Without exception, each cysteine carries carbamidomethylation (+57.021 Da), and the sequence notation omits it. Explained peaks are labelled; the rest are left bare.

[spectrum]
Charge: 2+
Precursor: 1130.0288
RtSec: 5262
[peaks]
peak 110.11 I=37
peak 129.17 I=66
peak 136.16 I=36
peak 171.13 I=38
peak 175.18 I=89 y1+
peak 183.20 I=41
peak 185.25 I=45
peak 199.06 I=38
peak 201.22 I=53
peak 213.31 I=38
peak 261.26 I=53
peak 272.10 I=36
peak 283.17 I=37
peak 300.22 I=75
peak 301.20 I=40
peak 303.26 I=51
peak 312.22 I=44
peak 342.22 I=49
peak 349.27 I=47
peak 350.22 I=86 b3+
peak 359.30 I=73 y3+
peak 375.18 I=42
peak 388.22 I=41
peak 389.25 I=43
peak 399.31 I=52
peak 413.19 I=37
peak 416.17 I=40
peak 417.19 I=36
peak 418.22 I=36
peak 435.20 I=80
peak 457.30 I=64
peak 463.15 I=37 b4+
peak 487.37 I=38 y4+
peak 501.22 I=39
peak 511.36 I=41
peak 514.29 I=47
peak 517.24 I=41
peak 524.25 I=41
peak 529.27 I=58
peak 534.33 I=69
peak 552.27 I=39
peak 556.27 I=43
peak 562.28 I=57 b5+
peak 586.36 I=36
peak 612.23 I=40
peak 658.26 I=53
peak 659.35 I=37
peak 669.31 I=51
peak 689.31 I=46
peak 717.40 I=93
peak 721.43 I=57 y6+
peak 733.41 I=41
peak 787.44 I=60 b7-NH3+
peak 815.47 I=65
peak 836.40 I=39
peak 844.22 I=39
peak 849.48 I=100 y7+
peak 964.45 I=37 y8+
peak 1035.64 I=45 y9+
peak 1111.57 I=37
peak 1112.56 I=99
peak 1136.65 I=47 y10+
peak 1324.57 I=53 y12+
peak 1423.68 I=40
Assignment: YN(deam)AIVNQMGMTADQYAQALR (0.95)
Explained intensity: 24% | Backbone bonds with an ion: 12 of 19 | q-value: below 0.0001 | Measured neutral mass: 2258.043 Da

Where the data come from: Digestion of the proteins employed trypsin. Instrument | Orbitrap Fusion Lumos. The fragment scans are low resolution (about ±0.5 m/z).